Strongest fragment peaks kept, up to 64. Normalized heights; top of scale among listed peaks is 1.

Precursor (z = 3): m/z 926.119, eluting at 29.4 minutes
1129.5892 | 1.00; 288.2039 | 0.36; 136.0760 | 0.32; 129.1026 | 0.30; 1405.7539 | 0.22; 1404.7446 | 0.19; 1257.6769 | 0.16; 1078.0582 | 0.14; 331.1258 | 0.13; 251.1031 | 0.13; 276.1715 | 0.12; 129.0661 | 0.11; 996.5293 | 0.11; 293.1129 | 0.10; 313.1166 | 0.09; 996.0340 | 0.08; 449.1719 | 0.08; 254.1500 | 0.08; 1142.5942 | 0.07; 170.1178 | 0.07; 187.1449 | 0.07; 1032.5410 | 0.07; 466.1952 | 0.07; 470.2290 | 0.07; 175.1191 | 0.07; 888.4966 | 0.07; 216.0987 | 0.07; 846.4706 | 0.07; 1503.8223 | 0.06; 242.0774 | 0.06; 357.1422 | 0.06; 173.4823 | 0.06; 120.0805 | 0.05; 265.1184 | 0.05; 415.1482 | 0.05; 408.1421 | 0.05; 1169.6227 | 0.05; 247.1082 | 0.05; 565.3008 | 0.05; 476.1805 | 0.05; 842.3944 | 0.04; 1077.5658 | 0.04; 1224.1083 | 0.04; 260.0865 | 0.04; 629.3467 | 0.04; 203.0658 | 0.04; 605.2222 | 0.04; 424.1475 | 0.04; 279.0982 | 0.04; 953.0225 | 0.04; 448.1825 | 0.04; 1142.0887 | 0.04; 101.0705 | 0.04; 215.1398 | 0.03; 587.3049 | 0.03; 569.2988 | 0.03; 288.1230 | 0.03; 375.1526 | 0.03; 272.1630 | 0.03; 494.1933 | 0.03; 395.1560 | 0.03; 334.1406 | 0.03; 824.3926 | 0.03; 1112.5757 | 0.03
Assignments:
y1 175.1191
y2 288.2039
y6 846.4706
y8 1032.5410
y9 1129.5892
y9++ 565.3008
y10 1257.6769
y10++ 629.3467
y11 1404.7446
y12 1503.8223
y17++ 996.0340
y18++ 1077.5658
y19++ 1142.0887
b2 129.0661
b3 216.0987
b4 331.1258
b5 494.1933
b15++ 824.3926
y9-NH3 1112.5757
b4-H2O 313.1166
b5-H2O 476.1805
b6-H2O 605.2222
a2 101.0705
a5 466.1952
internal TL-CO 187.1449
internal SD 203.0658
internal TL 215.1398
internal GSD-H2O 242.0774
internal YS 251.1031
internal GTL-H2O 254.1500
internal GSD 260.0865
internal YE-CO 265.1184
internal GTL 272.1630
internal FK 276.1715
internal DY 279.0982
internal YE 293.1129
internal SEGT 375.1526
internal DYE 408.1421
imm(F) 120.0805
imm(Y) 136.0760
y17++ M+1 996.5293
y19++ M+1 1142.5942
y11 M+1 1405.7539
Best candidate: AGSDYEYSEGTLVFKPGETQK[+86.0368]DLR (favoured, 80%)
Observed mass: 2775.335 Da

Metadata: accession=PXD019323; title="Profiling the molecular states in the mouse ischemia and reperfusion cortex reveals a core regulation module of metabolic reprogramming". Species sampled: Mus musculus. Digest: trypsin. MS instrument: Q Exactive Plus | fragmentation: HCD.